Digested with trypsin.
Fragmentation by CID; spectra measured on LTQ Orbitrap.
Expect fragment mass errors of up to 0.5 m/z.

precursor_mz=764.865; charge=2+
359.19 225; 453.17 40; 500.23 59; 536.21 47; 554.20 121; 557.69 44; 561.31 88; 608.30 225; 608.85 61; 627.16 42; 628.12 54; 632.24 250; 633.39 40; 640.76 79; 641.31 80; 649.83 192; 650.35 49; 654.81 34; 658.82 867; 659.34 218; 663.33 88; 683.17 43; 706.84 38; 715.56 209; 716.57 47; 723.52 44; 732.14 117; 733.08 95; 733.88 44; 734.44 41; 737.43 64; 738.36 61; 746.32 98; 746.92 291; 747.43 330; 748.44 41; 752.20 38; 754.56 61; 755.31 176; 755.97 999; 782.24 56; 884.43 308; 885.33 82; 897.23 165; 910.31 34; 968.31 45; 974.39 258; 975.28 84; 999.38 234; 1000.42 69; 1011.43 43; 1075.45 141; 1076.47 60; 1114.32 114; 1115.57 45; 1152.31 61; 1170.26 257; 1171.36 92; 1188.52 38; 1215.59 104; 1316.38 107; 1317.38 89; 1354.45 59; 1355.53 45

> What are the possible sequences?
VLTTDDHDASDALR 99%

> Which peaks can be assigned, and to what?
359.19 -> y3 | 500.23 -> y9++ | 557.69 -> y10++ | 561.31 -> y5 | 608.30 -> y11++ | 627.16 -> b6-H2O | 632.24 -> y6 | 633.39 -> y6 M+1 | 649.83 -> y12-H2O++ | 658.82 -> y12++ | 715.56 -> y13++ | 747.43 -> y7 | 748.44 -> y7 M+1 | 755.97 -> p-H2O++ | 782.24 -> b7 | 884.43 -> y8 | 885.33 -> y8 M+1 | 897.23 -> b8 | 968.31 -> b9 | 999.38 -> y9 | 1000.42 -> y9 M+1 | 1114.32 -> y10 | 1152.31 -> b11-H2O | 1170.26 -> b11 | 1171.36 -> b11 M+1 | 1215.59 -> y11 | 1316.38 -> y12 | 1317.38 -> y12 M+1 | 1354.45 -> b13 | 1355.53 -> b13 M+1

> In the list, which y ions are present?
y3, y5, y6, y7, y8, y9, y10, y11, y12 and y13.

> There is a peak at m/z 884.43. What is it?
m/z 884.43 = y8; the last 8 residues (HDASDALR), charge 1+.

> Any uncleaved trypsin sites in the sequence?
None present.

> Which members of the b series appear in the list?
b7, b8, b9, b11 and b13.